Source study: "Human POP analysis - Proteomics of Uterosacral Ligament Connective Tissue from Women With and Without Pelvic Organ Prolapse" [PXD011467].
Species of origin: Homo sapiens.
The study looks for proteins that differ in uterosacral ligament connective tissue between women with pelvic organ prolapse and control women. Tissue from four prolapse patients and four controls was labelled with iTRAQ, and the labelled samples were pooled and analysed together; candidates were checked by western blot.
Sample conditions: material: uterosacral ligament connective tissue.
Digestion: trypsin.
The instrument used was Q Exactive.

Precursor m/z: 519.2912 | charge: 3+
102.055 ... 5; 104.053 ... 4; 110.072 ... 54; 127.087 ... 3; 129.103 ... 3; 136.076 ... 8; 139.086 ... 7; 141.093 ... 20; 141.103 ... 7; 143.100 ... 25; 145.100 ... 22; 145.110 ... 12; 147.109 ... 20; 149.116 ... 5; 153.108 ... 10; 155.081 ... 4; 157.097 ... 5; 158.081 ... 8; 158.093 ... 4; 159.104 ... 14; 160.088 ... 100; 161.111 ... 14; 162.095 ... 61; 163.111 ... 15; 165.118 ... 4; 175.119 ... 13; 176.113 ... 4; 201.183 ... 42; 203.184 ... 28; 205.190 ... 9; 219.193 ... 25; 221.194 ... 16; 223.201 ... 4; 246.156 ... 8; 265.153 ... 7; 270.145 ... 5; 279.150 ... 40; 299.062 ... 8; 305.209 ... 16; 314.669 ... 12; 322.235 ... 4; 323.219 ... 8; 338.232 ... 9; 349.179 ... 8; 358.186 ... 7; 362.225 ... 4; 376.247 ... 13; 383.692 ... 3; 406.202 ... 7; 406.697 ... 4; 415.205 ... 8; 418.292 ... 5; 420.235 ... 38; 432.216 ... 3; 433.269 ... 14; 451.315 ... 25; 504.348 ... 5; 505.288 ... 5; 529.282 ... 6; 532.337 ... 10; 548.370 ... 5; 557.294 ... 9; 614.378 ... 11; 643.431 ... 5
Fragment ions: y1 +K(+304.21) 451.315; y2 +Y 614.378; b1 +(+304.21)-D 420.235; b2 +H 557.294; b2(2+) 279.150; b3(2+) +A 314.669; b4(2+) +S 358.186; b5(2+) +N 415.205; b2-18(2+) 270.145; b4-18(2+) 349.179; b5-18(2+) 406.202; imm H 110.072; imm Y 136.076; tag ion 305.209
Possible sequences:
1) (+304.21)-DHASNIYK(+304.21), 99%
PTMs: an iTRAQ 8-plex tag on the N-terminus and an iTRAQ 8-plex tag on K8; Molecular formula: C55[13C]14H110N18[15N]2O20; Precursor mass error: -6.3 ppm; Protein: CD151 antigen (CD151, P48509); Organism: Homo sapiens; Neutral mass: 1554.852 Da